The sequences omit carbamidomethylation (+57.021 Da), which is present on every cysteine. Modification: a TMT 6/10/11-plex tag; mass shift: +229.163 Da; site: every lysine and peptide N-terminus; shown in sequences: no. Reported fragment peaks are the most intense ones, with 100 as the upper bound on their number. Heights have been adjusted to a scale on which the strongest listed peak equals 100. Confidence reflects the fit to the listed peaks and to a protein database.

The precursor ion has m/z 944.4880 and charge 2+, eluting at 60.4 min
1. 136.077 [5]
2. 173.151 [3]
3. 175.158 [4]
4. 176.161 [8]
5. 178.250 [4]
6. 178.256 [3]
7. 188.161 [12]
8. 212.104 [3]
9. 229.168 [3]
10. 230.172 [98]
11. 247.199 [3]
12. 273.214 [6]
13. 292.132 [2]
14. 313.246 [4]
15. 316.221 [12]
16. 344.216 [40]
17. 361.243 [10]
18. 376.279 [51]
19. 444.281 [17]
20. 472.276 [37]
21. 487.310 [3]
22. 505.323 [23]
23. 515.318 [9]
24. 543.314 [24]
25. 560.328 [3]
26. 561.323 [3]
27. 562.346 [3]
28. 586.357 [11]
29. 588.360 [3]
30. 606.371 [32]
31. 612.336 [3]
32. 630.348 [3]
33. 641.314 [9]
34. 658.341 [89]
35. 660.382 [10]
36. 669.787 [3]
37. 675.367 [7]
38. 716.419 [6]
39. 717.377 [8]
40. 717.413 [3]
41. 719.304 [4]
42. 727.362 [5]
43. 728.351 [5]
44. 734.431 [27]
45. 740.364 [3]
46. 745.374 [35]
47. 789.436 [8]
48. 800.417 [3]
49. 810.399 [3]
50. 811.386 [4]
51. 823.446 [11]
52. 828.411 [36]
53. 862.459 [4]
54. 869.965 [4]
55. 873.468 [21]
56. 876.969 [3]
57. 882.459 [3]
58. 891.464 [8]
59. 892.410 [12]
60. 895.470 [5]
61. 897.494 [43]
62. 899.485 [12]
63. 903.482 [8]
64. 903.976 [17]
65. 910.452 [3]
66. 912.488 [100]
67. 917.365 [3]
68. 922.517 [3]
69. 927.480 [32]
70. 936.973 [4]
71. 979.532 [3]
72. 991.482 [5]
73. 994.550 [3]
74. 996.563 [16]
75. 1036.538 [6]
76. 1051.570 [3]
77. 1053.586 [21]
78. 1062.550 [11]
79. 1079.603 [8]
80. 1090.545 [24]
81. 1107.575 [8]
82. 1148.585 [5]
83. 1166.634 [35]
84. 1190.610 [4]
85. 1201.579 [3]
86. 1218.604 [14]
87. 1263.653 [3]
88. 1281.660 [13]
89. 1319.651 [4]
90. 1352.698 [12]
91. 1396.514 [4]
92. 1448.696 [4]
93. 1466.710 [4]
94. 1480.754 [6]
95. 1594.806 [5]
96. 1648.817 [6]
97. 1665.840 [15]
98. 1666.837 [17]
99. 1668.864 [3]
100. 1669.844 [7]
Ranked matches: {"NQADSM(+15.99)VYQTEK": "99%"}
PTMs: oxidation on M6
Elemental formula: C74[13C]8H132N18[15N]2O28S
Calculated monoisotopic mass: 1886.9450 Da
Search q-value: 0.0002
Neutral mass: 1886.961 Da
Fragment assignments:
ion	m/z
precursor-CH4SO 2+	912.488
intact tag	230.172
b4	658.341
y1	376.279
y5	897.494
b1	344.216
b2	472.276
b6-CH4SO	828.411
y8-CH4SO	1166.634
b5	745.374
b7-CH4SO	927.480
y3	606.371
y4	734.431
b3	543.314
b8-CH4SO	1090.545
y2	505.323
a2	444.281
y6	996.563
b9-CH4SO	1218.604
y9-CH4SO	1281.660
a1	316.221
b6	892.410
y10-CH4SO	1352.698
a3	515.318
b4-NH3	641.314
a5	717.377
y7-CH4SO	1079.603
y4-H2O	716.419
y11-CH4SO	1480.754
b5-H2O	727.362
b7	991.482
b5-NH3	728.351
imm Y	136.077
b10-CH4SO	1319.651
b11-CH4SO	1448.696
a4	630.348
y2-H2O	487.310
y6-NH3	979.532
y3-H2O	588.360

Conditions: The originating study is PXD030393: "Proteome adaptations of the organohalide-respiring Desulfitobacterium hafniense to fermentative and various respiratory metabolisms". The sample originates from Desulfitobacterium hafniense DCB-2. Digestion protease: trypsin. Tandem mass spectra were obtained on Orbitrap Fusion Lumos by means of HCD fragmentation.